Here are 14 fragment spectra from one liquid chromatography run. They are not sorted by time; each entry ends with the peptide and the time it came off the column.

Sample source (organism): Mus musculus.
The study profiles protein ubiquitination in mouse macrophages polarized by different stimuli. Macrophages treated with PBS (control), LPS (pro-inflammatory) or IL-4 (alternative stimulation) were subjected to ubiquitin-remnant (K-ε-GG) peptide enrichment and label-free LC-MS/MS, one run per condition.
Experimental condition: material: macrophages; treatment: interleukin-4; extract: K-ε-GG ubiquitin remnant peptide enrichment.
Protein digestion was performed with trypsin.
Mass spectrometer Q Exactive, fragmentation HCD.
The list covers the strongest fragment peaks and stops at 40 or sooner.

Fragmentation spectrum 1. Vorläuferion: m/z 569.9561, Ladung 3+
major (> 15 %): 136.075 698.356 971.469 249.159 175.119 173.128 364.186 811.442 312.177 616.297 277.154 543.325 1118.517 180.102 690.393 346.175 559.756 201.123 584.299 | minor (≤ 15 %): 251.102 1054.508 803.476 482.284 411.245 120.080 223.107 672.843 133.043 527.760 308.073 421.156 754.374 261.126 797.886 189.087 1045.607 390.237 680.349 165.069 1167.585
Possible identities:
1. LSYLLM(+15.99)C(+57.02)LESAVHR (confidence 0.99)
Annotation: 175.119 y1 +R | 312.177 y2 +H | 411.245 y3 +V | 482.284 y4 +A | 698.356 y6 +ES | 811.442 y7 +L | 971.469 y8 +C(+57.02) | 559.756 y9++ +M(+15.99) | 616.297 y10++ +L | 672.843 y11++ +L | 754.374 y12++ +Y | 797.886 y13++ +S | 201.123 b2 +LS | 364.186 b3 +Y | 680.349 y6-H2O | 1054.508 y9-CH4SO | 527.760 y9-CH4SO++ | 1167.585 y10-CH4SO | 584.299 y10-CH4SO++ | 346.175 b3-H2O | 173.128 a2 | 223.107 internal-SY-CO | 249.159 internal-YL-CO | 251.102 internal-SY | 261.126 internal-LM(+15.99) | 277.154 internal-YL | 308.073 internal-M(+15.99)C(+57.02) | 390.237 internal-YLL | 421.156 internal-LM(+15.99)C(+57.02) | 133.043 C(cam) immonium | 136.075 Y immonium
Eluted at 75.6 min

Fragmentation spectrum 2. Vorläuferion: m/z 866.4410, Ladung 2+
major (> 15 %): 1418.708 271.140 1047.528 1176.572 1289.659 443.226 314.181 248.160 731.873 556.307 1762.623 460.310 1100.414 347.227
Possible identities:
1. AK(+114.04)EIESEEQNLVTK (confidence 0.99)
Annotation: 248.160 y2 +TK | 347.227 y3 +V | 460.310 y4 +L | 1047.528 y9 | 1176.572 y10 +E | 1289.659 y11 +I | 1418.708 y12 +E | 314.181 b2 +AK(+114.04) | 443.226 b3 +E | 556.307 b4 +I
Eluted at 38.6 min

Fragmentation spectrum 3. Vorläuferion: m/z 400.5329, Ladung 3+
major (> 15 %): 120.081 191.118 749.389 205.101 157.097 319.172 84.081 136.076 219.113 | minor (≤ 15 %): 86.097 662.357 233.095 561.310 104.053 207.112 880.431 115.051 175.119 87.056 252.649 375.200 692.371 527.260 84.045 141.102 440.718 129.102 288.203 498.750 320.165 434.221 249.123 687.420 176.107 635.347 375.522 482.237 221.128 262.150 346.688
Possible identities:
1. AFTMSTK(+114.04)GSR (confidence 0.99)
Annotation: 175.119 y1 +R | 262.150 y2 +S | 319.172 y3 +G | 561.310 y4 +K(+114.04) | 662.357 y5 +T | 749.389 y6 +S | 375.200 y6++ | 880.431 y7 +M | 440.718 y7++ | 219.113 b2 +AF | 482.237 y8-H2O++ | 191.118 a2 | 205.101 internal-TM-CO | 221.128 internal-FT-CO | 233.095 internal-TM | 249.123 internal-FT | 104.053 M immonium | 120.081 F immonium
Eluted at 29.4 min

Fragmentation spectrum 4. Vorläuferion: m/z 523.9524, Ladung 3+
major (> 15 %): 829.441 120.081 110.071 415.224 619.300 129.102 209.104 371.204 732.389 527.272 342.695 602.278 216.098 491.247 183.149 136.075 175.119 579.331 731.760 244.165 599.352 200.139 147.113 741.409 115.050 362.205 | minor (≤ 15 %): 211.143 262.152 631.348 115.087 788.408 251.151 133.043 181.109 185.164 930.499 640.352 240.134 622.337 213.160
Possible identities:
1. FK(+114.04)HITPLQEQSK (confidence 0.99)
Annotation: 147.113 y1 +K | 362.205 y3 +QS | 491.247 y4 +E | 619.300 y5 +Q | 732.389 y6 +L | 829.441 y7 +P | 415.224 y7++ | 930.499 y8 +T | 527.272 b3 +FK(+114.04)H | 640.352 b4 +I | 741.409 b5 +T | 371.204 b5++ | 129.102 y1-H2O | 602.278 y5-NH3 | 622.337 b4-H2O | 183.149 internal-PL-CO | 211.143 internal-PL | 216.098 internal-QS | 251.151 internal-HI | 110.071 H immonium | 120.081 F immonium
Eluted at 33.1 min

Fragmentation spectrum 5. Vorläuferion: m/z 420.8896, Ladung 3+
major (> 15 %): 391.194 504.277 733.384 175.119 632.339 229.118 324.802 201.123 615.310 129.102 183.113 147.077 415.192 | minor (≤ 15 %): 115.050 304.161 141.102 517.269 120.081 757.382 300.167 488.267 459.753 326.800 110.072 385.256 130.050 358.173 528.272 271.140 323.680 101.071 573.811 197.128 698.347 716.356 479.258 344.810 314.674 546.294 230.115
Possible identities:
1. LDGK(+114.04)TQISER (confidence 0.99)
Annotation: 175.119 y1 +R | 304.161 y2 +E | 391.194 y3 +S | 504.277 y4 +I | 632.339 y5 +Q | 733.384 y6 +T | 488.267 y7++ +K(+114.04) | 229.118 b2 +LD | 757.382 b6 | 479.258 b8++ +IS | 615.310 y5-NH3 | 716.356 y6-NH3 | 201.123 a2 | 230.115 internal-TQ | 300.167 internal-GK(+114.04) | 415.192 internal-DGK(+114.04) | 101.071 Q immonium
Eluted at 25.6 min

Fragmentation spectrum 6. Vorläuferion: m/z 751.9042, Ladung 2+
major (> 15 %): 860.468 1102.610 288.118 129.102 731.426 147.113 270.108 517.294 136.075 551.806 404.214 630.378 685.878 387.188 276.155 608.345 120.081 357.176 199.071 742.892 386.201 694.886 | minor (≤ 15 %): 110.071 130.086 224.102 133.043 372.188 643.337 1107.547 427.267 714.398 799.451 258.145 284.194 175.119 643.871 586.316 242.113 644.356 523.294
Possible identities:
1. ESALK(+114.04)ETLLQEK (confidence 0.99)
Annotation: 147.113 y1 +K | 276.155 y2 +E | 404.214 y3 +Q | 517.294 y4 +L | 630.378 y5 +L | 731.426 y6 +T | 860.468 y7 +E | 1102.610 y8 +K(+114.04) | 551.806 y8++ | 608.345 y9++ +L | 643.871 y10++ +A | 288.118 b3 +ESA | 643.337 b5 +LK(+114.04) | 129.102 y1-H2O | 130.086 y1-NH3 | 258.145 y2-H2O | 386.201 y3-H2O | 387.188 y3-NH3 | 714.398 y6-NH3 | 199.071 b2-H2O | 270.108 b3-H2O | 742.892 parent-H2O++ | 372.188 internal-K(+114.04)E | 427.267 internal-ALK(+114.04) | 586.316 internal-LK(+114.04)ET
Eluted at 48.1 min

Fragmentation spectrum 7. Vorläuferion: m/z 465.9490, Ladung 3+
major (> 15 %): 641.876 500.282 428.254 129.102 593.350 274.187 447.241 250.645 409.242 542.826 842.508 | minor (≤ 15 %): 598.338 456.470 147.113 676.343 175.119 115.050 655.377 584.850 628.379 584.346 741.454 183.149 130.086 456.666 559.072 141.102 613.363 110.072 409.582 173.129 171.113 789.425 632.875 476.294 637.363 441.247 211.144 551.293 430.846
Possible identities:
1. LPTK(+114.04)TLKPEVR (confidence 0.99)
Annotation: 175.119 y1 +R | 274.187 y2 +V | 500.282 y4 +PE | 250.645 y4++ | 628.379 y5 +K | 741.454 y6 +L | 842.508 y7 +T | 542.826 y8++ +K(+114.04) | 593.350 y9++ +T | 641.876 y10++ +P | 428.254 y10+++ | 211.144 b2 +LP | 655.377 b5 +TK(+114.04)T | 584.346 y9-H2O++ | 632.875 y10-H2O++ | 637.363 b5-H2O | 183.149 a2 | 441.247 internal-PTK(+114.04) | 584.850 y9-H2O++ isotope
Eluted at 31.4 min

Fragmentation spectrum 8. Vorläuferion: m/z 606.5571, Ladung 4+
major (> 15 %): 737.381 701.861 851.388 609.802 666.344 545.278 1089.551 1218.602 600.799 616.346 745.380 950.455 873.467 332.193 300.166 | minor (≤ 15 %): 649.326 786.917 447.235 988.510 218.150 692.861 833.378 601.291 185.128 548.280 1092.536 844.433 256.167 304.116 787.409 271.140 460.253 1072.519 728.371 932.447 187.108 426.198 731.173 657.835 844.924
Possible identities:
1. GK(+114.04)FTTSDVAAIETDKEGVQNAK (confidence 0.99)
Annotation: 218.150 y2 +AK | 332.193 y3 +N | 460.253 y4 +Q | 616.346 y6 +GV | 745.380 y7 +E | 873.467 y8 +K | 988.510 y9 +D | 1089.551 y10 +T | 545.278 y10++ | 1218.602 y11 +E | 609.802 y11++ | 666.344 y12++ +I | 701.861 y13++ +A | 737.381 y14++ +A | 786.917 y15++ +V | 844.433 y16++ +D | 300.166 b2 +GK(+114.04) | 447.235 b3 +F | 548.280 b4 +T | 649.326 b5 +T | 851.388 b7 +SD | 426.198 b7++ | 950.455 b8 +V | 1092.536 b10 +AA | 1072.519 y10-NH3 | 600.799 y11-H2O++ | 601.291 y11-NH3++ | 657.835 y12-NH3++ | 692.861 y13-H2O++ | 833.378 b7-H2O | 932.447 b8-H2O | 185.128 internal-AI | 256.167 internal-AAI | 304.116 internal-TSD
Eluted at 44.4 min

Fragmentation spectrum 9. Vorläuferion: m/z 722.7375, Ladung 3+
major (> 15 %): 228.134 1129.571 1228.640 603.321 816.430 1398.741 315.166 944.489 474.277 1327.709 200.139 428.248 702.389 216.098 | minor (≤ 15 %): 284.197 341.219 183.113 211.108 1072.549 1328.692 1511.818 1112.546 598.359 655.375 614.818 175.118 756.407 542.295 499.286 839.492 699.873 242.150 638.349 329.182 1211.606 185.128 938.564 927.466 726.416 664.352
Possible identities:
1. INISQVIAVVGQQNVEGK(+114.04)R (confidence 0.99)
Annotation: 175.118 y1 +R | 474.277 y3 +GK(+114.04) | 603.321 y4 +E | 702.389 y5 +V | 816.430 y6 +N | 944.489 y7 +Q | 1072.549 y8 +Q | 1129.571 y9 +G | 1228.640 y10 +V | 614.818 y10++ | 1327.709 y11 +V | 664.352 y11++ | 1398.741 y12 +A | 699.873 y12++ | 1511.818 y13 +I | 756.407 y13++ | 228.134 b2 +IN | 341.219 b3 +I | 428.248 b4 +S | 655.375 b6 +QV | 839.492 b8 +IA | 938.564 b9 +V | 927.466 y7-NH3 | 1112.546 y9-NH3 | 1211.606 y10-NH3 | 211.108 b2-NH3 | 638.349 b6-NH3 | 200.139 a2 | 185.128 internal-IA | 216.098 internal-SQ | 284.197 internal-VIA | 315.166 internal-NIS | 329.182 internal-ISQ
Eluted at 71.8 min

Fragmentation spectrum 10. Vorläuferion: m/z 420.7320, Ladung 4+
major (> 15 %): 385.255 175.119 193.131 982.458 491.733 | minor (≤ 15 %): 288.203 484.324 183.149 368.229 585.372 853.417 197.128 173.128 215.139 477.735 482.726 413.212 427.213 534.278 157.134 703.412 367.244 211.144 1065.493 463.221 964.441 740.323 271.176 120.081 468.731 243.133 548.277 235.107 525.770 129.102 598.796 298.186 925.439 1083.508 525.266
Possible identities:
1. SGK(+114.04)HTDLEITVPIR (confidence 0.99)
Annotation: 175.119 y1 +R | 288.203 y2 +I | 385.255 y3 +P | 193.131 y3++ | 484.324 y4 +V | 585.372 y5 +T | 853.417 b7 | 427.213 b7++ | 982.458 b8 +E | 491.733 b8++ | 548.277 b9++ +I | 598.796 b10++ +T | 271.176 y2-NH3 | 367.244 y3-H2O | 368.229 y3-NH3 | 964.441 b8-H2O | 482.726 b8-H2O++ | 183.149 internal-PI-CO | 197.128 internal-VP | 211.144 internal-PI | 215.139 internal-IT | 243.133 internal-LE
Eluted at 47.4 min

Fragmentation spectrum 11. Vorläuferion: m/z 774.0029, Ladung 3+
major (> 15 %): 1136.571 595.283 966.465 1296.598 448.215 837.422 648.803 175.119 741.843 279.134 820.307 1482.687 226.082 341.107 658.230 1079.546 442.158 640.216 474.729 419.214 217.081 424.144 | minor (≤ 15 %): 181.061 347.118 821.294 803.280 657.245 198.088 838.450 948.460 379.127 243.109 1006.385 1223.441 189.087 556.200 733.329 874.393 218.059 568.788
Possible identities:
1. QNDTDTYWC(+57.02)GIEK(+114.04)FGTDR (confidence 0.99)
Annotation: 175.119 y1 +R | 448.215 y4 +GTD | 595.283 y5 +F | 837.422 y6 +K(+114.04) | 419.214 y6++ | 966.465 y7 +E | 1079.546 y8 +I | 1136.571 y9 +G | 568.788 y9++ | 1296.598 y10 +C(+57.02) | 648.803 y10++ | 1482.687 y11 +W | 741.843 y11++ | 243.109 b2 +QN | 948.460 y7-H2O | 474.729 y7-H2O++ | 733.329 y11-NH3++ | 226.082 b2-NH3 | 341.107 b3-NH3 | 442.158 b4-NH3 | 556.200 b5-H2O | 657.245 b6-H2O | 658.230 b6-NH3 | 820.307 b7-H2O | 821.294 b7-NH3 | 1006.385 b8-H2O | 1223.441 b10-H2O | 189.087 internal-DT-CO | 217.081 internal-DT | 218.059 internal-C(+57.02)G | 347.118 internal-WC(+57.02)
Eluted at 63.8 min

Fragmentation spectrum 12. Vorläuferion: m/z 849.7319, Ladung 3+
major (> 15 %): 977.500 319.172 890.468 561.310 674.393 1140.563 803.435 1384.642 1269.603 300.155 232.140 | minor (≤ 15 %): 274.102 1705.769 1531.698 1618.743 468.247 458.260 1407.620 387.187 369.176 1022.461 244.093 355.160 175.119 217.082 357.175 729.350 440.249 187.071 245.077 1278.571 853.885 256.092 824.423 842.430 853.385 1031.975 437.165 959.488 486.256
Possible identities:
1. LGESVQDLSSFDEYSSELK(+114.04)SGR (confidence 0.99)
Annotation: 175.119 y1 +R | 232.140 y2 +G | 319.172 y3 +S | 561.310 y4 +K(+114.04) | 674.393 y5 +L | 803.435 y6 +E | 890.468 y7 +S | 977.500 y8 +S | 1140.563 y9 +Y | 1269.603 y10 +E | 1384.642 y11 +D | 1531.698 y12 +F | 1618.743 y13 +S | 1705.769 y14 +S | 853.385 y14++ | 300.155 b3 +LGE | 387.187 b4 +S | 486.256 b5 +V | 842.430 b8 +QDL | 1278.571 b12 | 1407.620 b13 +E | 959.488 y8-H2O | 1022.461 y17-H2O++ | 369.176 b4-H2O | 468.247 b5-H2O | 458.260 a5 | 187.071 internal-GE | 217.082 internal-ES | 244.093 internal-QD | 245.077 internal-DE | 256.092 internal-GES-H2O | 274.102 internal-GES | 357.175 internal-QDL | 437.165 internal-SSFD | 853.885 y14++ isotope
Eluted at 64.3 min

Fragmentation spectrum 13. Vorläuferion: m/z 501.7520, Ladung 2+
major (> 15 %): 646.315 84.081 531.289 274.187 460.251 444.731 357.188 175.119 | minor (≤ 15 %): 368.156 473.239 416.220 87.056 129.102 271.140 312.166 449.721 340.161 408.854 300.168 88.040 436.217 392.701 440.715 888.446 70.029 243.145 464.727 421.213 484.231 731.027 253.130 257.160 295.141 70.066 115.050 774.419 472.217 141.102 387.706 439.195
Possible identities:
1. NK(+114.04)DAGEVR (confidence 0.99)
Annotation: 175.119 y1 +R | 274.187 y2 +V | 460.251 y4 +GE | 531.289 y5 +A | 646.315 y6 +D | 888.446 y7 +K(+114.04) | 444.731 y7++ | 357.188 b2 +NK(+114.04) | 472.217 b3 +D | 257.160 y2-NH3 | 436.217 y7-NH3++ | 340.161 b2-NH3 | 87.056 a1 | 88.040 D immonium
Eluted at 16.1 min

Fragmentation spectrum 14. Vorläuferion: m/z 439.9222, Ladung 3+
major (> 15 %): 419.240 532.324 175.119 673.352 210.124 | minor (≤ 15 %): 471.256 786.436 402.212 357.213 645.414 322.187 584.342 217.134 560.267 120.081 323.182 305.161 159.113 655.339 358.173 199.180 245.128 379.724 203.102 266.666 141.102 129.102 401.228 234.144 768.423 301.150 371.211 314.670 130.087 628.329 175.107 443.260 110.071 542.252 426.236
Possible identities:
1. TTK(+114.04)DIILPFR (confidence 0.99)
Annotation: 175.119 y1 +R | 322.187 y2 +F | 419.240 y3 +P | 210.124 y3++ | 532.324 y4 +L | 266.666 y4++ | 645.414 y5 +I | 203.102 b2 +TT | 560.267 b4 +K(+114.04)D | 673.352 b5 +I | 786.436 b6 +I | 305.161 y2-NH3 | 401.228 y3-H2O | 402.212 y3-NH3 | 542.252 b4-H2O | 655.339 b5-H2O | 768.423 b6-H2O | 175.107 a2 | 217.134 internal-PF-CO | 245.128 internal-PF | 358.173 internal-K(+114.04)D | 471.256 internal-K(+114.04)DI | 584.342 internal-K(+114.04)DII | 120.081 F immonium
Eluted at 57.2 min